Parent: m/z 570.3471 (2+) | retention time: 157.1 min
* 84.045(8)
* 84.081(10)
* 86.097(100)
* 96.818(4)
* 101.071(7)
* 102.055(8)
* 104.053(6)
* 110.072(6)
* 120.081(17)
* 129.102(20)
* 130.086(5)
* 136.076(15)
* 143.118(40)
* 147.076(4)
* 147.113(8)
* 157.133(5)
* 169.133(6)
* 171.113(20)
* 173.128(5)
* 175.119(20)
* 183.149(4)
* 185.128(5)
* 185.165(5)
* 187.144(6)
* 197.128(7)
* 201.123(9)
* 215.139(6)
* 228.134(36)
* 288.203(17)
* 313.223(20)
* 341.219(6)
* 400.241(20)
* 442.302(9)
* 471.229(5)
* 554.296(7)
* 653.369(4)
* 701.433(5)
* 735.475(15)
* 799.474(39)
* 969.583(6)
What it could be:
  AVGIPM(ox)LPVVK - 99%
PTMs: oxidation on M6; Formula: C53H94N12O13S; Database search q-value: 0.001; Neutral mass: 1138.680 Da
Annotation:
147.113,y1
442.302,y4
799.474,y7
400.241,y7^2+
969.583,y9
171.113,b2
228.134,b3
341.219,b4
129.102,y1-H2O
130.086,y1-NH3
735.475,y7-CH4SO
143.118,a2
313.223,a4
169.133,internal-PV-CO
197.128,internal-PV
653.369,internal-PM(ox)LPVV
84.081,K-NH3 immonium
86.097,L/I immonium
104.053,M immonium

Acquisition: Conditions of this sample: organism: Synechococcus; treatment: uninfected. The proteins were cleaved with trypsin. Data were collected with HCD fragmentation on Q Exactive.